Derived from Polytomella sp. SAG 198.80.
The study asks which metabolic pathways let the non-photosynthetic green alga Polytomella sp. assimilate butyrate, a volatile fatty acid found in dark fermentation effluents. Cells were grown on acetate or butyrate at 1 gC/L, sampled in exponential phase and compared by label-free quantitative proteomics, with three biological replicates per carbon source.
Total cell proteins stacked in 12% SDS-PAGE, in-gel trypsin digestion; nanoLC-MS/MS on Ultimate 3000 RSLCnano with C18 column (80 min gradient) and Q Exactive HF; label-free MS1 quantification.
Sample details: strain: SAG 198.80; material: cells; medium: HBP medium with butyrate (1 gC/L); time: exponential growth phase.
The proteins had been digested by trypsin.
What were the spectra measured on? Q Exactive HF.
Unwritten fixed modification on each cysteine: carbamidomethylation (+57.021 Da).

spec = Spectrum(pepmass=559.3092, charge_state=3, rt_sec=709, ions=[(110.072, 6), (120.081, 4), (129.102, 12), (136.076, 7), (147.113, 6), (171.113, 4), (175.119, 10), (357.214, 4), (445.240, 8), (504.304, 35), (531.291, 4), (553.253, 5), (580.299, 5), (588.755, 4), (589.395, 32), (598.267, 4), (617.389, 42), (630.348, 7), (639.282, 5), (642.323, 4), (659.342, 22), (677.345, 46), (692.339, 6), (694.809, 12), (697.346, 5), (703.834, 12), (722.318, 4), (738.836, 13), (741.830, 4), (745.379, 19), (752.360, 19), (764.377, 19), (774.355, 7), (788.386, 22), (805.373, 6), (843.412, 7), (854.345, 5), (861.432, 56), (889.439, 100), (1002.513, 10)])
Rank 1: LRPHLPTPSPSSATSK (fairly high, 90%)
Intensity explained: 48% | Bond coverage: 7 of 15 | From protein: Uncharacterized protein (PPAR00522_LOCUS5319, A0A7S0YCN0) | Precursor neutral mass: 1674.906 Da | Order not shown by the fragments: L1-H4, P6-T7, S11-S15
Annotated peaks:
- 110.072: imm H
- 129.102: y1-H2O
- 147.113: y1
- 175.119: b3-H2O^2
- 504.304: b4
- 580.299: y6
- 589.395: a5
- 617.389: b5
- 659.342: y7-H2O
- 677.345: y7
- 764.377: y8
- 861.432: y9